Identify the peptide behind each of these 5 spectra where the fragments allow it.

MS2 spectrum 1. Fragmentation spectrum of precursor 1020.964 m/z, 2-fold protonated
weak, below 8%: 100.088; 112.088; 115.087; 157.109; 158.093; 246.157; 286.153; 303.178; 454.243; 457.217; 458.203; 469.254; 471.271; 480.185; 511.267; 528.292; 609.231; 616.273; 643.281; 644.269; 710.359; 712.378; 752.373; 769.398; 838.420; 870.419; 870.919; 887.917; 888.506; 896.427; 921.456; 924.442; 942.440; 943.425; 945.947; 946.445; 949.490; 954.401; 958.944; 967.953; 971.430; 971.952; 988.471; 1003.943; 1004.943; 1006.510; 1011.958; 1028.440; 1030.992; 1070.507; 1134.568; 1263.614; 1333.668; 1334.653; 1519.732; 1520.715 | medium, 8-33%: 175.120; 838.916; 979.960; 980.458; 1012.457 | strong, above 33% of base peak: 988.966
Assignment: Q[Deamidated]GDRGEAGAQGPM[Oxidation]GPSGPAGAR (40%) / QGDRGEAGAQ[Deamidated]GPM[Oxidation]GPSGPAGAR (30%) / QGDRGEAGAQ[Deamidated]GP[Oxidation]MGPSGPAGAR (25%)
Protein: Collagen alpha-1(II) chain (COL2A1, P02458); Protein positions: 1085-1106; Organism: Homo sapiens; Neutral mass: 2039.913 Da
What each peak is, taking the likeliest candidate:
112.088 → immonium R-NH3
157.109 → y1-H2O
158.093 → y1-NH3
175.120 → y1
246.157 → y2
286.153 → y3-NH3
303.178 → y3
454.243 → y5-NH3
458.203 → b4
471.271 → y5
511.267 → y6-NH3
528.292 → y6
616.273 → a6
644.269 → b6
712.378 → y8
752.373 → y9-NH3
769.398 → y9
838.420 → y19-CH4SO++
838.916 → y19-CH4SO++ iso1
870.419 → y19++
870.919 → y19++ iso1
943.425 → a10
949.490 → y11-CH4SO
954.401 → b10-NH3
971.430 → b10
988.966 → prec-CH4SO++
1006.510 → y12-CH4SO
1011.958 → prec-H2O++
1012.457 → prec-NH3++
1028.440 → b11
1070.507 → y12
1134.568 → y13-CH4SO
1333.668 → y16-CH4SO
1519.732 → y18-CH4SO

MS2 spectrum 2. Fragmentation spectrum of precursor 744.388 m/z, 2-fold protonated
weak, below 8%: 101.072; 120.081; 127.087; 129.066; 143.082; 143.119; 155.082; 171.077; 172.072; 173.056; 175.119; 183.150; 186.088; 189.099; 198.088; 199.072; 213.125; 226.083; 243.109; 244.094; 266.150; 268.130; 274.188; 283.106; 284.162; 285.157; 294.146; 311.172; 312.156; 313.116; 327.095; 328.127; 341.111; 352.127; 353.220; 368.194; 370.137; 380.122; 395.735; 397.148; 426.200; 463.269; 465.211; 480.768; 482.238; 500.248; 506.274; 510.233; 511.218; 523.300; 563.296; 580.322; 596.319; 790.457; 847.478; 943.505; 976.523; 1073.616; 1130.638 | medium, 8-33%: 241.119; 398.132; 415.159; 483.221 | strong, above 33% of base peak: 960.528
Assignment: DGANGIP[Oxidation]GPIGPPGPR (75%)
Neutral mass: 1486.761 Da
What each peak is:
101.072 → GA-CO internal
127.087 → GP-CO internal
129.066 → GA internal
143.082 → P[Oxidation]G-CO internal
155.082 → GP internal
171.077 → P[Oxidation]G internal
172.072 → NG internal
173.056 → b2
175.119 → y1
186.088 → AN internal
226.083 → b3-H2O
243.109 → GAN internal
244.094 → b3
268.130 → P[Oxidation]GP internal
284.162 → GIP[Oxidation] internal
285.157 → NGI internal
341.111 → b4-NH3
395.735 → y8++
397.148 → b5-H2O
398.132 → b5-NH3
415.159 → b5
480.768 → y10++
506.274 → y5-NH3
510.233 → b6-H2O
511.218 → b6-NH3
523.300 → y5
563.296 → y6-NH3
580.322 → y6
790.457 → y8
847.478 → y9
943.505 → y10-NH3
960.528 → y10
1073.616 → y11
1130.638 → y12

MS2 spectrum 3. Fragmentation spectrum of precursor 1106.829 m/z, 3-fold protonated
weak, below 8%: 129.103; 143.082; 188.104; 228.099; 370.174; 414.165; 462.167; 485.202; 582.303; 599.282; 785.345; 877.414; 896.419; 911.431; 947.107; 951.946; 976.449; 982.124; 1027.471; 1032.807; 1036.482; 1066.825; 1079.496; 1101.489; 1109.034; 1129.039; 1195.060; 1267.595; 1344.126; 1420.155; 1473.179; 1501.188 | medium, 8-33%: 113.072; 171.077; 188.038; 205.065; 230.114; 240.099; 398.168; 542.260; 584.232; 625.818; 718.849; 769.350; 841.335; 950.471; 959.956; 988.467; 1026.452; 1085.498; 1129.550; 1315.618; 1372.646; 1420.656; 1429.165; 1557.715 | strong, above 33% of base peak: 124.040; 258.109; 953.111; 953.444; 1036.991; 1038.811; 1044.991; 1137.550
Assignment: GM[Oxidation]P[Oxidation]GSP[Oxidation]GGPGSDGKP[Oxidation]GPP[Oxidation]GSQGESGRP[Oxidation]GPP[Oxidation]GPSGPR (30%)
Neutral mass: 3317.465 Da
What each peak is:
205.065 → b2
228.099 → P[Oxidation]GG internal
240.099 → P[Oxidation]GS-H2O internal
258.109 → P[Oxidation]GS internal
398.168 → b5-CH4SO
414.165 → PGSDG internal
462.167 → b5
485.202 → P[Oxidation]GSP[Oxidation]GG internal
542.260 → PGSDGK internal
582.303 → y12++
625.818 → y13++
718.849 → y15++
911.431 → y19++
950.471 → y10
959.956 → y20++
988.467 → y21++
1036.482 → y22-NH3++
1038.811 → y34+++
1044.991 → y22++
1085.498 → prec-CH4SO+++
1109.034 → y23++
1129.039 → y24-NH3++
1129.550 → y24-NH3++ iso1
1137.550 → y24++
1195.060 → y25++
1315.618 → y28++
1344.126 → y29++
1372.646 → y30++
1420.155 → y31-H2O++
1420.656 → y31-NH3++
1429.165 → y31++
1501.188 → y33++
1557.715 → y34++

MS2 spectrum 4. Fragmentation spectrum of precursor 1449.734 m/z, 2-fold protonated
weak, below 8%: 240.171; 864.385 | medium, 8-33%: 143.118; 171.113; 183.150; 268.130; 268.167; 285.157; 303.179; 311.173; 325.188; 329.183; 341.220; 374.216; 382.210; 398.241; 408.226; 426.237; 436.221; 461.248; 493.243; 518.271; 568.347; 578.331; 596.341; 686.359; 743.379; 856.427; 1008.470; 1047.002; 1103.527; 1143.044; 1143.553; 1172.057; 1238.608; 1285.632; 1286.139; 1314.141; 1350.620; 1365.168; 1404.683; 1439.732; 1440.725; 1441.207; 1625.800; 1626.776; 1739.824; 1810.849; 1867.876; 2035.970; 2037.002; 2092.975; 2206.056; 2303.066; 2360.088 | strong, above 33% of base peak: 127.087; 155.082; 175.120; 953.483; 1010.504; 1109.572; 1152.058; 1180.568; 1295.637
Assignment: not identified
Neutral mass: 2897.453 Da

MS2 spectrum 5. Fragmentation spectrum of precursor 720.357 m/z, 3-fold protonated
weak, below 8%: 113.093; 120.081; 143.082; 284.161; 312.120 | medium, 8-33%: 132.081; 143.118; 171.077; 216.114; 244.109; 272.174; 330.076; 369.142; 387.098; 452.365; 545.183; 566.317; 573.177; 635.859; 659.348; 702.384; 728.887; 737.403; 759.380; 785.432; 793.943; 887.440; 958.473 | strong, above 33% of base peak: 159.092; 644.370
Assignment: C[Pyro-carbamidomethyl]DAGWLADGSVRYPISRPR (40%)
Neutral mass: 2158.049 Da
What each peak is:
159.092 → immonium W
216.114 → GW-CO internal
244.109 → GW internal
272.174 → y2
330.076 → b3
387.098 → b4
545.183 → a5
573.177 → b5
635.859 → y11-NH3++
644.370 → y11++
728.887 → y13-NH3++
737.403 → y13++
785.432 → y14-NH3++
793.943 → y14++

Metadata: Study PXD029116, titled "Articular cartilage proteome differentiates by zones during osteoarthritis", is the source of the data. Origin (species): Homo sapiens. Proteins were digested with trypsin. Instrument = Q Exactive.